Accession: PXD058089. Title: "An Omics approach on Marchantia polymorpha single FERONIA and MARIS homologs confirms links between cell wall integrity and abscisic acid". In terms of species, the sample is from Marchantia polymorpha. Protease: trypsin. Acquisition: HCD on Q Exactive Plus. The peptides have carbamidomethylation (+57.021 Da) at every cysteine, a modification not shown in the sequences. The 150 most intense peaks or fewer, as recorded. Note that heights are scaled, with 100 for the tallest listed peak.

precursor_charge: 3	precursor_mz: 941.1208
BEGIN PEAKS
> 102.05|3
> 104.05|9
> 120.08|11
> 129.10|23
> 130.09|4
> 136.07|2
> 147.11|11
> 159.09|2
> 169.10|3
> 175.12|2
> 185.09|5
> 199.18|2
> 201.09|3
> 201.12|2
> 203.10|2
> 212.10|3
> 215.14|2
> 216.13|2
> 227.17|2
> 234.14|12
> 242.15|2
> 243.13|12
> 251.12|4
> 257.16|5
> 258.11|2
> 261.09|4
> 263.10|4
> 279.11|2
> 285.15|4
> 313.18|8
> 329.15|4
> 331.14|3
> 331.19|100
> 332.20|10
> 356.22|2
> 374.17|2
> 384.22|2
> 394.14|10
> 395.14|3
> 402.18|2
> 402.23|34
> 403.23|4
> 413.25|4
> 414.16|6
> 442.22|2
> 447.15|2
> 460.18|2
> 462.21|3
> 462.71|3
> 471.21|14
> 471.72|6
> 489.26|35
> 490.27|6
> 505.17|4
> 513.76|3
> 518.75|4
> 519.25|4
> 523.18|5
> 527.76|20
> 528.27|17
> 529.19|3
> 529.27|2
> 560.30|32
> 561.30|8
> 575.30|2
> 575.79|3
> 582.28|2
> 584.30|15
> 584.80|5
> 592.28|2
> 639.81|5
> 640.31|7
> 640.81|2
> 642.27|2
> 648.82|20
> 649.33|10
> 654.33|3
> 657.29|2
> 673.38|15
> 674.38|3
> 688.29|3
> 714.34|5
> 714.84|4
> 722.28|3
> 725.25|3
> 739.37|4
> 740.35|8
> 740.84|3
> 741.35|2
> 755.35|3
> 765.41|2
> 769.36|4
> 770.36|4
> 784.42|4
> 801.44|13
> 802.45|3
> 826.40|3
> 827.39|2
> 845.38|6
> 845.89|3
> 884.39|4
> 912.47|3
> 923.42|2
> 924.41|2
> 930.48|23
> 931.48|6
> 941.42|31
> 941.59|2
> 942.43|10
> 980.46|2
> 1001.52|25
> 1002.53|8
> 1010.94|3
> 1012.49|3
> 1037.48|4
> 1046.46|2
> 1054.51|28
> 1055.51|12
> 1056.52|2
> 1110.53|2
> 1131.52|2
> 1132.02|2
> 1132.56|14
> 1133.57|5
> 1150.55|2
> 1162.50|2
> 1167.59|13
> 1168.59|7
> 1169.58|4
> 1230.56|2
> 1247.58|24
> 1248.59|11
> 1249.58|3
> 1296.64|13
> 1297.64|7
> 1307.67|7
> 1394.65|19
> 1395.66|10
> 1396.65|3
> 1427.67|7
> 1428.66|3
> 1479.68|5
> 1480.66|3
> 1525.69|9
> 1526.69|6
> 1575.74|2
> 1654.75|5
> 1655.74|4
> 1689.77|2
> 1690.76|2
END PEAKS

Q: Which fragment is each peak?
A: y3 331.19, y5 489.26, y4 402.23, y6 560.30, b11 1054.51, y10 1001.52, y12 1247.58, y9 930.48, y1-H2O 129.10, b11²⁺ 527.76, b13²⁺ 648.82, y13 1394.65, y7 673.38, b12²⁺ 584.30, b10²⁺ 471.21, y11 1132.56, y8 801.44, b13 1296.64, b12 1167.59, b11 isotope 1055.51, int. LE 243.13, y2 234.14, y1 147.11, immonium F 120.08, y12 isotope 1248.59, y3 isotope 332.20, b13²⁺ isotope 649.33, y13 isotope 1395.66, int. MFD 394.14, y14 1525.69, immonium M 104.05, y10 isotope 1002.53, y6 isotope 561.30, y3-H2O 313.18, b14 1427.67, b12 isotope 1168.59, b13 isotope 1297.64, b13-NH3²⁺ 640.31, b10²⁺ isotope 471.72, y9 isotope 931.48, y14 isotope 1526.69, b16²⁺ 845.38, y5 isotope 490.27, y11 isotope 1133.57, b14²⁺ 714.34, int. EMFD 523.18, a4 257.16, b12²⁺ isotope 584.80, b13-H2O²⁺ 639.81, int. PS 185.09, b4 285.15, y4 isotope 403.23, int. EM 261.09, b5 413.25, int. MF-CO 251.12, b11-NH3²⁺ 519.25, b8 739.37, b14²⁺ isotope 714.84, y1-NH3 130.09, b11-NH3 1037.48, int. FD 263.10, b11-H2O²⁺ 518.75, b12-NH3²⁺ 575.79, y8 isotope 802.45, b10-H2O²⁺ 462.21, y13 2nd isotope 1396.65, y12 2nd isotope 1249.58, b16²⁺ isotope 845.89, immonium E 102.05, b14 isotope 1428.66, y7 isotope 674.38, int. PN 212.10, b9 826.40, int. AE 201.09, y9-H2O 912.47, b19²⁺ 1010.94, int. MFD isotope 395.14, int. AP 169.10, b10-H2O²⁺ isotope 462.71, int. LL 227.17, b10-H2O 923.42, int. MF 279.11, int. EQ 258.11, y2-H2O 216.13, y4-H2O 384.22, int. LLE 356.22, int. LEM 374.17, int. MAEQ 460.18, int. DMAE 447.15, int. LE-CO 215.14, b10-NH3 924.41, y12-NH3 1230.56, b9 isotope 827.39, b11 2nd isotope 1056.52, b16 1689.77, int. QI 242.15, int. AEQI 442.22, b21²⁺ isotope 1132.02, b21²⁺ 1131.52, b12-H2O²⁺ 575.30, int. LL-CO 199.18, b16 isotope 1690.76

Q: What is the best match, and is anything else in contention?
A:
- GGGLKDPNSDLLEMFDMAEQIASAPSK: near certain, 99%

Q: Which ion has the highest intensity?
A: For m/z 331.19, the assignment is y3: the last 3 residues (PSK), charge 1+.

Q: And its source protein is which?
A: SET domain-containing protein (AXG93_1772s1060, A0A176WHQ7), residues 673 to 699; number of other genes with the same peptide: 1.